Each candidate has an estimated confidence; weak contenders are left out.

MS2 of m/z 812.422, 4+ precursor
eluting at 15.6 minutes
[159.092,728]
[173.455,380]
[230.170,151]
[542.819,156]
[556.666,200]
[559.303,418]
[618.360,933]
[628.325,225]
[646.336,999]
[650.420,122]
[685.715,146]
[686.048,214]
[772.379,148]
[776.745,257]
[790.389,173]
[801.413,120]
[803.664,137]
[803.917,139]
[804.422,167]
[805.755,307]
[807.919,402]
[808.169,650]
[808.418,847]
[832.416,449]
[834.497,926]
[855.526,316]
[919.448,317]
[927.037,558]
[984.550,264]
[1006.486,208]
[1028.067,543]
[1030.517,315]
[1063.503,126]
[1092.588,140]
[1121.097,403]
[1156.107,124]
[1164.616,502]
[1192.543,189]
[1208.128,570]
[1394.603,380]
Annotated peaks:
mz,ion
855.526,y5
542.819,y7++ +QT
834.497,y10++ +PK[+229.1629]E
556.666,y10+++
927.037,y12++ +GQ
618.360,y12+++
984.550,y13++ +D
1028.067,y14++ +S
685.715,y14+++
1092.588,y15++ +E
1121.097,y16++ +G
1164.616,y17++ +S
776.745,y17+++
1208.128,y18++ +S
805.755,y18+++
559.303,b4
646.336,b5 +S
832.416,b6 +W
919.448,b7 +S
1006.486,b8 +S
1063.503,b9 +G
1192.543,b10 +E
1394.603,b12 +SD
1156.107,y17-NH3++
628.325,b5-H2O
804.422,a6
807.919,prec-H2O++++
808.169,prec-NH3++++
159.092,Imm-W
230.170,whole tag
686.048,y14+++ isotope
808.418,prec-NH3++++ isotope
Call: [+229.1629]-GGSQSWSSGESDGQPK[+229.1629]EQTPEK[+229.1629]PR
Estimated probability: 0.99
Close rivals: none
Elemental formula: C129[13C]12H223N36[15N]3O48
Theoretical neutral mass: 3245.6521 Da
Intensity explained: 89%
Backbone bonds with an ion: 12 of 23
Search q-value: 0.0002
Protein match: Isoform 2 of DnaJ homolog subfamily A member 4 (DNAJA4, Q8WW22-2)
Residues: 4-27
Protein's organism: Homo sapiens
Stretches of unproven order: G1-Q4, G13-Q14, P15-E17, Q18-T19, P20-R24

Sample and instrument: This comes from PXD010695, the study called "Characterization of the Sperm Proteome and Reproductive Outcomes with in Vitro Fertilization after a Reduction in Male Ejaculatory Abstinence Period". Sample species: Homo sapiens. Experimental condition: material: sperm from semen; clinical group: normal. Enzyme used for proteolysis: trypsin. Mass spectrometer Orbitrap Fusion, fragmentation HCD.